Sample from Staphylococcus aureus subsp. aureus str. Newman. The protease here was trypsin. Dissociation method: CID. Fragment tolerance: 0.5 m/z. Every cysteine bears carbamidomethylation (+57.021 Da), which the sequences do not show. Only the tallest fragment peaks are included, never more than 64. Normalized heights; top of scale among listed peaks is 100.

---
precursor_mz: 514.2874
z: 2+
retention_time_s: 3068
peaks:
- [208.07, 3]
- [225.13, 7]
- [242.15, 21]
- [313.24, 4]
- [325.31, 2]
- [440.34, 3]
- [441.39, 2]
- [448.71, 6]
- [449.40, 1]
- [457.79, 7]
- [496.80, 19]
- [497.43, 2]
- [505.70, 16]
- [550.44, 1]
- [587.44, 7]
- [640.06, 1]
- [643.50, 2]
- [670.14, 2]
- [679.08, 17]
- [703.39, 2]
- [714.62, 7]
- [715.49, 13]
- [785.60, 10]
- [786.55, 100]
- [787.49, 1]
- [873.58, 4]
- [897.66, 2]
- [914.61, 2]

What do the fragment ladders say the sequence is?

The precursor has m/z 514.2874 and charge 2+, which gives a neutral mass of 1026.560 Da.

y ions read from the C-terminal end; the starting point is water plus a proton (19.018):
y? 325.31: +306.29 = a gap that this step does not resolve
y? 440.34: +115.03 = D
y? 587.44: +147.10 = F
y? 715.49: +128.05 = K/Q
y? 786.55: +71.06 = A
y? 914.61: +128.06 = K/Q
Whole peptide (MH+) minus the last y ion: 112.96 = L/I

The b series is read from the N-terminus and starts from a proton (1.007):
b2 242.15: +241.14 = perhaps K/Q + L/I (order unknown)
b3 313.24: +71.09 = A
b4 441.39: +128.15 = K/Q
b6 703.39: +262.00 = perhaps D + F, or D + M(+15.99), or M + M, or V + Y (order unknown)
b8 873.58: +170.19 = perhaps A + V, or G + L/I (order unknown)
Gap between the last b ion and the whole peptide (MH+, less water): 135.98 = a gap that this step does not resolve

Partial sequence: L(K/Q)A(K/Q)FD[170.19][135.98]. Mass does not tell L from I, so L stands for either.

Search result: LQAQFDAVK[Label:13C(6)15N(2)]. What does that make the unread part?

170.19: AV, 170.106 by calculation
135.98: K[Label:13C(6)15N(2)], 136.109 by calculation
The peptide's calculated mass is 1026.559 Da.

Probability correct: 0.99
Marked peaks:
- y3, 325.31
- y4, 440.34
- y5, 587.44
- y6, 715.49
- y7, 786.55
- y8, 914.61
- y8²⁺, 457.79
- b2, 242.15
- b3, 313.24
- b4, 441.39
- b6, 703.39
- b8, 873.58
- y8-NH3, 897.66
- b2-NH3, 225.13
- prec-H2O²⁺, 505.70
- y7 isotope, 787.49